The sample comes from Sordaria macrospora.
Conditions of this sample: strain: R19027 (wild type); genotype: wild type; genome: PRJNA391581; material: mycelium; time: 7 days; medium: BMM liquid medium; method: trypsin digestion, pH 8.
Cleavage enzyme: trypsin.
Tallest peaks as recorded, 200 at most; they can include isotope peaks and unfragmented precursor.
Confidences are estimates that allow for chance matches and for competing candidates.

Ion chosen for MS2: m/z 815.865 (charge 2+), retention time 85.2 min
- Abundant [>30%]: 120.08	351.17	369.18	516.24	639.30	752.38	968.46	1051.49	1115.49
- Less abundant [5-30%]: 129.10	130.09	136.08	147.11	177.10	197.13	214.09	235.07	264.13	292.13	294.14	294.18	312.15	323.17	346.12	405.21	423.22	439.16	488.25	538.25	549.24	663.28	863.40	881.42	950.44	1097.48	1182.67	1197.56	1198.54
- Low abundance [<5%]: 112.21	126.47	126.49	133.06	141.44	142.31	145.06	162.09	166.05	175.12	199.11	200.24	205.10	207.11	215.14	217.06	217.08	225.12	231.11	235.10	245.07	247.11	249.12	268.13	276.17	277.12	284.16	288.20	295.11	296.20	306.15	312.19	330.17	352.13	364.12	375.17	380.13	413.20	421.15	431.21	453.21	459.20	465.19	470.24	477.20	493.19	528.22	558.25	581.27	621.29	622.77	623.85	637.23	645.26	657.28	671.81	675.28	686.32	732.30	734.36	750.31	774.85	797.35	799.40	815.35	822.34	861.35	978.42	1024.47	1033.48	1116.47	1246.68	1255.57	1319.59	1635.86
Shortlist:
1) [-17.0265]-QISGFM[+15.9949]SEITDEFK, 0.90
Chemical formula: C72H107N15O26S
Monoisotopic mass: 1629.7232 Da
Matched intensity: 85%
Backbone bonds with an ion: 12 of 13
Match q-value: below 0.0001
Organism: Sordaria macrospora
Neutral mass: 1629.715 Da
Identified fragments:
* 120.08 = immonium F
* 129.10 = y1-18
* 130.09 = y1-17
* 145.06 = int(SG)
* 147.11 = y1
* 177.10 = int(GF-28)
* 197.13 = a2
* 205.10 = int(GF)
* 207.11 = b2-18
* 215.14 = int(IT)
* 217.06 = int(M[+15.9949]S-18)
* 217.08 = int(SE)
* 225.12 = b2
* 235.07 = int(M[+15.9949]S)
* 245.07 = int(DE)
* 249.12 = int(EF-28)
* 276.17 = y2-18
* 277.12 = int(EF)
* 284.16 = a3
* 292.13 = int(SGF)
* 294.14 = b3-18
* 294.18 = y2
* 295.11 = int(FM[+15.9949])
* 312.15 = b3
* 330.17 = int(SEI)
* 346.12 = int(TDE)
* 351.17 = b4-18
* 352.13 = int(GFM[+15.9949])
* 364.12 = int(M[+15.9949]SE)
* 369.18 = b4
* 405.21 = y3-18
* 423.22 = y3
* 431.21 = int(SEIT)
* 439.16 = int(SGFM[+15.9949])
* 477.20 = int(M[+15.9949]SEI)
* 488.25 = a5
* 516.24 = b5
* 538.25 = y4
* 549.24 = y9-18(2+)
* 558.25 = y9(2+)
* 621.29 = y5-18
* 622.77 = y10-18(2+)
* 639.30 = y5
* 663.28 = b6
* 732.30 = b7-18
* 734.36 = y6-18
* 750.31 = b7
* 752.38 = y6
* 861.35 = b8-18
* 881.42 = y7
* 950.44 = y8-18
* 968.46 = y8
* 1051.49 = y9-64
* 1097.48 = y9-18
* 1115.49 = y9
* 1319.59 = y11